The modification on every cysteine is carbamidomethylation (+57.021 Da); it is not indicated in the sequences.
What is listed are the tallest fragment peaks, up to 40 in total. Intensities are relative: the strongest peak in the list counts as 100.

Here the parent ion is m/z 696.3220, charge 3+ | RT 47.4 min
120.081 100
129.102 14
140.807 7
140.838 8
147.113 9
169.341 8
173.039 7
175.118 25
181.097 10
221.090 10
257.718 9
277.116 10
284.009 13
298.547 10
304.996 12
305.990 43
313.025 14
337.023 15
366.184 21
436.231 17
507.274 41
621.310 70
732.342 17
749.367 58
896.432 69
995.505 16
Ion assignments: 120.081 = imm(F), 175.118 = y1, 277.116 = FE internal, 436.231 = y3, 507.274 = y4, 621.310 = y5, 732.342 = y6-NH3, 749.367 = y6, 896.432 = y7, 995.505 = y8
Proposed peptide: DKNEQAFEEVFQNANFR as its M+1 isotope [0.75] or DKN(+0.98)EQAFEEVFQNANFR [0.05] or DKNEQ(+0.98)AFEEVFQNANFR [0.05]
From protein: Replication protein A 70 kDa DNA-binding subunit (RPA1, P27694)
Taxon: Homo sapiens
Precursor neutral mass: 2085.944 Da (M+1 peak)

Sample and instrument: The sample comes from Homo sapiens. The peptides come from proteins digested with trypsin. Peptides were fragmented with HCD.